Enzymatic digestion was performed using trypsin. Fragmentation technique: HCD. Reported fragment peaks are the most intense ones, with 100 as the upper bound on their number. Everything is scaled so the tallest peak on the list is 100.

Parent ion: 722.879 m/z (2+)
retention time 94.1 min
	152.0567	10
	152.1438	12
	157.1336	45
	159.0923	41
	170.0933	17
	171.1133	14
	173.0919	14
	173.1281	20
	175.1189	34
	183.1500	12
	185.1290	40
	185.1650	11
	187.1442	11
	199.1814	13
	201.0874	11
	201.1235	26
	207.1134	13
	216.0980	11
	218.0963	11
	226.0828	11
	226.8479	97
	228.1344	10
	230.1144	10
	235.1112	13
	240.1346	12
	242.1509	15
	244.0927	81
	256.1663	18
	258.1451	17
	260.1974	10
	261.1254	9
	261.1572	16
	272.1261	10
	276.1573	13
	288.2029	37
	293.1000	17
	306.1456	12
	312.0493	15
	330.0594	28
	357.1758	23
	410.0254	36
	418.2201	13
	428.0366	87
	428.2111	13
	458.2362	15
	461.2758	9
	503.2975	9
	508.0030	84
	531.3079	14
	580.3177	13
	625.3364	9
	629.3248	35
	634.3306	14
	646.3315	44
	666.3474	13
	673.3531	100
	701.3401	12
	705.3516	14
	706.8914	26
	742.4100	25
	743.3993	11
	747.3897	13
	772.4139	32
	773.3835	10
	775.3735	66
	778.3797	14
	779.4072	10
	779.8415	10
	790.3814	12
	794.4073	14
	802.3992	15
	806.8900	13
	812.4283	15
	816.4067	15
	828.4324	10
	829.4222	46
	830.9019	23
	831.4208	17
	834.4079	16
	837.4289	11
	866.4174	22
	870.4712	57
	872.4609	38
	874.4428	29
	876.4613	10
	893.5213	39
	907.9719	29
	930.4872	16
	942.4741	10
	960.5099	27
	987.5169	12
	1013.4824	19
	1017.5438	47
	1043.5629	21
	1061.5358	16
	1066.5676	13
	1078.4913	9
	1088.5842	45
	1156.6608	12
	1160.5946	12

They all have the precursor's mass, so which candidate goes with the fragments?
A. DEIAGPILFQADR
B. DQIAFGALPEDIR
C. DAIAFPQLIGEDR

Chosen: B (DQIAFGALPEDIR).

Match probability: 99%
Marked peaks:
- 175.1189: y1
- 288.2029: y2
- 629.3248: y5
- 742.4100: y6
- 870.4712: y8
- 1017.5438: y9
- 1088.5842: y10
- 244.0927: b2
- 357.1758: b3
- 428.2111: b4
- 226.0828: b2-H2O
- 216.0980: a2